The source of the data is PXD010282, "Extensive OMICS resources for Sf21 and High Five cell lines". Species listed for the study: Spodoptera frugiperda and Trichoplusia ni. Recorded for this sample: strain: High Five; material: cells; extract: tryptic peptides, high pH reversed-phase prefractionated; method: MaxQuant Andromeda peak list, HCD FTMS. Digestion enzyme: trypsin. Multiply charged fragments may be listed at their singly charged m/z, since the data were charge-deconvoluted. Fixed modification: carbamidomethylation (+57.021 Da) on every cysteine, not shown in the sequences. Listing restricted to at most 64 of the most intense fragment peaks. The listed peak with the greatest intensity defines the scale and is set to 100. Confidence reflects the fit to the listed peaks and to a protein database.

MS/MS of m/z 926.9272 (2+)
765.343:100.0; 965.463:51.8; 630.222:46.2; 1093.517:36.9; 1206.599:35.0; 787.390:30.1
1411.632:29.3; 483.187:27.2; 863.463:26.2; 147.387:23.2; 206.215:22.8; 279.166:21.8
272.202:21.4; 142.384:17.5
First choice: QGAENM[Oxidation]IQSISSSNQSR (fairly high)
Formula: C71H121N25O31S | Monoisotopic mass: 1851.8381 Da | Mass error: +0.9 ppm | Bonds covered: 4 of 16 | Observed mass: 1851.840 Da | Stretches of unproven order: Q1-M6, S9-I10, S11-R17
Identified fragments: 765.343 y7, 965.463 y9 +SI, 1093.517 y10 +Q, 1206.599 y11 +I, 483.187 b5-NH3, 630.222 b6-NH3